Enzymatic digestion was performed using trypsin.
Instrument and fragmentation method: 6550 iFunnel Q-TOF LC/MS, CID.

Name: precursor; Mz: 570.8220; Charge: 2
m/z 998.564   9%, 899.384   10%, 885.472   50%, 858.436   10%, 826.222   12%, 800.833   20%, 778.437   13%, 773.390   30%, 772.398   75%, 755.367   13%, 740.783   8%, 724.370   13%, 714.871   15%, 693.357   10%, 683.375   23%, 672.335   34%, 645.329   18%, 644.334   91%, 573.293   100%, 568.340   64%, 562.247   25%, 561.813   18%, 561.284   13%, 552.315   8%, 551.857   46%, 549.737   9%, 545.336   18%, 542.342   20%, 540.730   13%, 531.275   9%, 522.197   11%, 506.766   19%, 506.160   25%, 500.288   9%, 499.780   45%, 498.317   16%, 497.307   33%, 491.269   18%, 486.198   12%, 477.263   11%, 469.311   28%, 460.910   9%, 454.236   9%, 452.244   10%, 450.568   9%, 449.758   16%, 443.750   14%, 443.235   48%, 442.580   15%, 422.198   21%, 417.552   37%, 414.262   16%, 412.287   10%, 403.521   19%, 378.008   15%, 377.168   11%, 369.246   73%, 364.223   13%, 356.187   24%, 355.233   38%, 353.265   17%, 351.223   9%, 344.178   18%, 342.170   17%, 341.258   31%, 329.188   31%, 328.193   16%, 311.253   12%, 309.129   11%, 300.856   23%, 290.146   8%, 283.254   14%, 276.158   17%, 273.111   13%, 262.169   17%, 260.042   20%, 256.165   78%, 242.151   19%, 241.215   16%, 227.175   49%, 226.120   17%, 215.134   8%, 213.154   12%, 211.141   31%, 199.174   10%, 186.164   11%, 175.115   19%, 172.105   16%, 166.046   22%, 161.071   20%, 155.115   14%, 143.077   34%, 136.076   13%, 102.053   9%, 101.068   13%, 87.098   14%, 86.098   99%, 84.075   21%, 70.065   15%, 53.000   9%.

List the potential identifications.
AAILQAPVSDR, probability 99%

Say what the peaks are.
imm P (70.065) | imm L/I (86.098) | y1 (175.115) | b3 (256.165) | y2 (290.146) | ILQ internal (355.233) | b4 (369.246) | y3 (377.168) | y8^2+ (443.235) | a5 (469.311) | y9-NH3^2+ (491.269) | b5 (497.307) | y9^2+ (499.780) | p-H2O^2+ (561.813) | b6 (568.340) | y5 (573.293) | y6 (644.334) | y7-NH3 (755.367) | y7 (772.398) | y8 (885.472) | y9 (998.564)

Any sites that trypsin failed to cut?
None.

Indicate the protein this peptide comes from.
Uncharacterized protein (L484_010030, W9SA57, Morus notabilis), residues 189 to 199.

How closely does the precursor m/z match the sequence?
Computed m/z 570.8222, giving -0.4 ppm error.